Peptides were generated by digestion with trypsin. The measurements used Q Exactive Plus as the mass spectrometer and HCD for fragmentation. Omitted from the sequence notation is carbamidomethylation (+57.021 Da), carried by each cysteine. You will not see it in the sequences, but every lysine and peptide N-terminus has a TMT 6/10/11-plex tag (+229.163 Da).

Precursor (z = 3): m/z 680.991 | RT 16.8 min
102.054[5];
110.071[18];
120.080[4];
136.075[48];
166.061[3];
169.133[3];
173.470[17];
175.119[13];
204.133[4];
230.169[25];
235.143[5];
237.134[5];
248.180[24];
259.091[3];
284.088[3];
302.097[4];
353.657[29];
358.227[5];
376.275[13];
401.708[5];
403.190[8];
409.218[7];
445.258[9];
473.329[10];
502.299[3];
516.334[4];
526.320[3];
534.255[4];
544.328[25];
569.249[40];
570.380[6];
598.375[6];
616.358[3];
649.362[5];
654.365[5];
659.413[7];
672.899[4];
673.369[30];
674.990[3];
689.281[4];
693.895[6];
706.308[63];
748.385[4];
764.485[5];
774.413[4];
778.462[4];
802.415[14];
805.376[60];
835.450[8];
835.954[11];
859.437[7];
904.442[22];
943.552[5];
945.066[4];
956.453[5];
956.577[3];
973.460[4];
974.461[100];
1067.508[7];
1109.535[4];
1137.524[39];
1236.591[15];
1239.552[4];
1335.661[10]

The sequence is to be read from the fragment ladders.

The precursor is at m/z 680.991, its charge is 3+, and its neutral mass is 2039.951 Da.

y series (read from the C-terminus; start 19.018, water plus a proton):
y1 175.119: +156.101 = R
y3 409.218: +234.099 = possibly A + Y, or F + S, or H + P
y4 569.249: +160.031 = C(+57.02)
y5 706.308: +137.059 = H
y6 805.376: +99.068 = V
y7 904.442: +99.066 = V
y8 1067.508: +163.066 = Y
y10 1239.552: +172.044 = possibly D + G
MH+ - last y ion: 801.41 = a stretch that the mass alone does not identify

From a start of one proton (1.007), the b ions read from the N-terminal end:
b1 358.227: +357.220 = Q with the terminal +229.16
b2 445.258: +87.031 = S
b3 544.328: +99.070 = V
b4 673.369: +129.041 = E
b5 802.415: +129.046 = E
b6 859.437: +57.022 = G
b7 974.461: +115.024 = D
b8 1137.524: +163.063 = Y
b9 1236.591: +99.067 = V
b10 1335.661: +99.070 = V

Reading, N- to C-terminus: QSVEEGDYVVHC{234.099}R (unresolved stretches are given as masses).

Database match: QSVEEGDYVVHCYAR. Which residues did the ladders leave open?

The gap of 234.099 is YA, calculated 234.100.
The whole peptide comes to 2039.957 Da, against 2039.951 measured.

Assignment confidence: firm, 99%
Explained peaks:
974.46	b7
706.31	y5
805.38	y6
136.08	immonium Y
569.25	y4
1137.52	b8
673.37	b4
353.66	y5(2+)
544.33	b3
230.17	intact tag
904.44	y7
110.07	immonium H
1236.59	b9
802.42	b5
175.12	y1
1335.66	b10
445.26	b2
403.19	y6(2+)
859.44	b6
1067.51	y8
409.22	y3
358.23	b1
102.05	immonium E
237.13	internal VH
956.45	b7-H2O
1109.54	a8
516.33	a3
302.10	internal EGD
689.28	y5-NH3
774.41	a5
534.26	y8(2+)
1239.55	y10
526.32	b3-H2O
259.09	internal EE
674.99	precursor-H2O(3+)
284.09	internal EGD-H2O